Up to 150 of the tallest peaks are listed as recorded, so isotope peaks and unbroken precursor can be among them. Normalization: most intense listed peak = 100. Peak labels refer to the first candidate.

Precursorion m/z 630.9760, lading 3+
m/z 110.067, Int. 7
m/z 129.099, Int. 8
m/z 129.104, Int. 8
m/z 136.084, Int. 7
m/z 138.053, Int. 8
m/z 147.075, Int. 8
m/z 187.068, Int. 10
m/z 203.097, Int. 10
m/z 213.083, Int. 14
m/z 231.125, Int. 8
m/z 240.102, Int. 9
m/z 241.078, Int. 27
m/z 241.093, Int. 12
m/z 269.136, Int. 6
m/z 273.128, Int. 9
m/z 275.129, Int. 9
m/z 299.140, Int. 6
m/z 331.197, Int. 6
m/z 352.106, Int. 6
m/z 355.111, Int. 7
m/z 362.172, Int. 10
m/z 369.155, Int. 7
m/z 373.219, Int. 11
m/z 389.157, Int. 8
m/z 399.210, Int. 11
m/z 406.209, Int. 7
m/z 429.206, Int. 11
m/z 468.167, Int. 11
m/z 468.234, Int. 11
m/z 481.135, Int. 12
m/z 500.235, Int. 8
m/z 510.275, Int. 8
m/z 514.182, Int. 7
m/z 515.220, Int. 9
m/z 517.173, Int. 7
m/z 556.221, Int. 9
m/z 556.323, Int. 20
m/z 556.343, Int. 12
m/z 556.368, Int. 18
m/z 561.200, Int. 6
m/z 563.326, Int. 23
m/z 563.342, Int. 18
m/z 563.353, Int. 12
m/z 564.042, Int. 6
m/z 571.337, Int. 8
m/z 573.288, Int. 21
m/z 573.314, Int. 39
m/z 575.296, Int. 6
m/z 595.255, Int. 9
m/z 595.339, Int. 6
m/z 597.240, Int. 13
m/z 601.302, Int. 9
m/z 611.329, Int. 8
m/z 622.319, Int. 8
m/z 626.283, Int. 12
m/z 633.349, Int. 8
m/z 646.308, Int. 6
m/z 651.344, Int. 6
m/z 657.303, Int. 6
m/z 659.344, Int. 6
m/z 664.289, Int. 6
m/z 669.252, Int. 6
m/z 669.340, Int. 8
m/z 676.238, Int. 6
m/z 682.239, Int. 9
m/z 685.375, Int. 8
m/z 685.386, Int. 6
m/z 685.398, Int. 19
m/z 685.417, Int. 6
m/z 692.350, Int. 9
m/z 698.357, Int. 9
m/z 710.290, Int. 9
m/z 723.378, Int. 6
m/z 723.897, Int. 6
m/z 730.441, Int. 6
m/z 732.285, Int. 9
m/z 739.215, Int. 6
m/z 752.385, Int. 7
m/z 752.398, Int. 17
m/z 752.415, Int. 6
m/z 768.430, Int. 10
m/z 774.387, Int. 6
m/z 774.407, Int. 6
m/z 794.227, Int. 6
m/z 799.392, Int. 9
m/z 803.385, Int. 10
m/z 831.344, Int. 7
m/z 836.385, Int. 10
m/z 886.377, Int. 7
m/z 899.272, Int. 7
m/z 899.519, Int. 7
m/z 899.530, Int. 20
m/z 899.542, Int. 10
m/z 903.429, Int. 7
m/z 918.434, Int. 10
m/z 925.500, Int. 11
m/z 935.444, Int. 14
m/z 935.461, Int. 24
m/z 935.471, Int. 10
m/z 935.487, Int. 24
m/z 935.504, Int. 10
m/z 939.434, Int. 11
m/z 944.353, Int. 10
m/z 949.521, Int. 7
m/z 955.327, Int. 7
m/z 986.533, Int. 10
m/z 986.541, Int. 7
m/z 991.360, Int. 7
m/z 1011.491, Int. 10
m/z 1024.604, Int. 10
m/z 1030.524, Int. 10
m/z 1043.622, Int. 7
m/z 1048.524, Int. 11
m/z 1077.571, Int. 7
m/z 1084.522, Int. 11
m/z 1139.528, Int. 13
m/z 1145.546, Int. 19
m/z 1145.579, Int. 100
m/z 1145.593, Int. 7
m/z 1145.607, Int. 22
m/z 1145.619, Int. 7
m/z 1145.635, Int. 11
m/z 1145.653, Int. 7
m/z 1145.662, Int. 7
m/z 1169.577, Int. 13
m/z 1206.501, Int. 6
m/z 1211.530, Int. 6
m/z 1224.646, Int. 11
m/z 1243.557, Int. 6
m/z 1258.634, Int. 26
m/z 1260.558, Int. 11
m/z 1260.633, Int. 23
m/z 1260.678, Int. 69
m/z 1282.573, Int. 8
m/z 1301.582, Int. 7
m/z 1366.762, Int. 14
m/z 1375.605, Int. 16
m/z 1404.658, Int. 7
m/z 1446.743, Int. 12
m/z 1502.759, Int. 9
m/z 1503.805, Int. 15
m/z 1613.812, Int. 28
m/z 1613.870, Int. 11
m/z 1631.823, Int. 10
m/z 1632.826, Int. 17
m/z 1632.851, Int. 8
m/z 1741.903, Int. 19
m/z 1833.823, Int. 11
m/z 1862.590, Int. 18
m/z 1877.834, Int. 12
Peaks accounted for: b2-H2O at 241.08, y7²⁺ at 468.23, b5-H2O at 514.18, y4 at 563.33, y9²⁺ at 573.31, y12²⁺ at 723.90, y13²⁺ at 752.40, y7-NH3 at 918.43, y7 at 935.46, y8-H2O at 1030.52, y8 at 1048.52, b10 at 1084.52, y9 at 1145.59, y10 at 1258.63, y12 at 1446.74, y13 at 1503.81, y14 at 1632.83
Proposed sequence: EEEGSTIPIQEDYRKP, 99%
Elemental formula: C81H127N21O31
Mass error: +2.9 ppm
Intensity explained: 16%
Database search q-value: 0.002
Protein match: CD27 antigen (CD27, P26842)
Observed mass: 1889.906 Da

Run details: The origin of the sample is Homo sapiens. Conditions of this sample: run type: fraction series; strain: IHW09052; material: HLA-homozygous B lymphoblastoid cells; medium: RPMI with 15% fetal bovine serum and sodium pyruvate; extract: HLA-DQ-bound peptides (SPVL3 antibody affinity eluate); fraction: RP-HPLC fraction 18. The samples were not digested with a protease. Instrument | TripleTOF 5600.